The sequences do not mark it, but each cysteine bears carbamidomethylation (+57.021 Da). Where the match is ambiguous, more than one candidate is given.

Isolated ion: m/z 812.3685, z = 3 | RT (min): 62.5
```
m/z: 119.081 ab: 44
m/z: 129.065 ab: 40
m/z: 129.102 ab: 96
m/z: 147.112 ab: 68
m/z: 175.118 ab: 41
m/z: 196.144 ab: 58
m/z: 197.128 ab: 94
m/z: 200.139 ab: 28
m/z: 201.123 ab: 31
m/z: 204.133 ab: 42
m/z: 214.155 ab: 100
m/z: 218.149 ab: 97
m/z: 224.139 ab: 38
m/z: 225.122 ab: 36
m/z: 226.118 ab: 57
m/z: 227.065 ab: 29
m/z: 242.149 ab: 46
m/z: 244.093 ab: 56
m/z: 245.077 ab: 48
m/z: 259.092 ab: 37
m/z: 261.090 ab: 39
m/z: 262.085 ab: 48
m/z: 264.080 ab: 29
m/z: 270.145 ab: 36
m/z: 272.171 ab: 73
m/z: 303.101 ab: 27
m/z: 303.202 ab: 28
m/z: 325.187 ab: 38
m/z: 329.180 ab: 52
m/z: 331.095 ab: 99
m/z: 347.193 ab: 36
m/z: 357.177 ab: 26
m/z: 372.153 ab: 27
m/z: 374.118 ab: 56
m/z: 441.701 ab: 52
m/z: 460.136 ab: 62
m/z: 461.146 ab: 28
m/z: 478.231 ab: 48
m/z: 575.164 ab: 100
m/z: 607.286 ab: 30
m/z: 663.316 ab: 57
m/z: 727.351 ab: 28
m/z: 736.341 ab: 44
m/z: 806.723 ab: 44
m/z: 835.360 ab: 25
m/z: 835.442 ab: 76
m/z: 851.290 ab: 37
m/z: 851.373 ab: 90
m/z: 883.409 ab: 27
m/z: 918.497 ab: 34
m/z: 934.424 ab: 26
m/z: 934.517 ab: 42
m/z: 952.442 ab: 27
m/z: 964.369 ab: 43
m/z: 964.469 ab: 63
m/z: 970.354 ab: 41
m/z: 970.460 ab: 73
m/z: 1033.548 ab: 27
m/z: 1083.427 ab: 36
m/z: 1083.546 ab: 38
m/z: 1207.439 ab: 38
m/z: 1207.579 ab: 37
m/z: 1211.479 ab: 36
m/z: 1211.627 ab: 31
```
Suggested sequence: QLEEERNSLQ[Deamidated]DQLDEEMEAK
Chance of being right: 0.35
Close rivals: QLEEERN[Deamidated]SLQDQLDEEMEAK (confidence 0.30); QLEEERNSLQDQ[Deamidated]LDEEMEAK (confidence 0.20)
Protein: Myosin-11 (MYH11, P35749); Position in protein: 1340-1359
Marked peaks, assuming the first:
- 129.102: y1-H2O
- 147.112: y1
- 200.139: y2-H2O
- 201.123: y2-NH3
- 214.155: a2
- 218.149: y2
- 224.139: b2-H2O
- 225.122: b2-NH3
- 242.149: b2
- 329.180: y3-H2O
- 347.193: y3
- 357.177: internal DQL
- 374.118: internal DEE
- 441.701: b7-NH3^2
- 478.231: y4
- 736.341: b12^2

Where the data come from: The sample material stems from Homo sapiens. Enzymatic digestion was performed using trypsin. Fragmentation = HCD.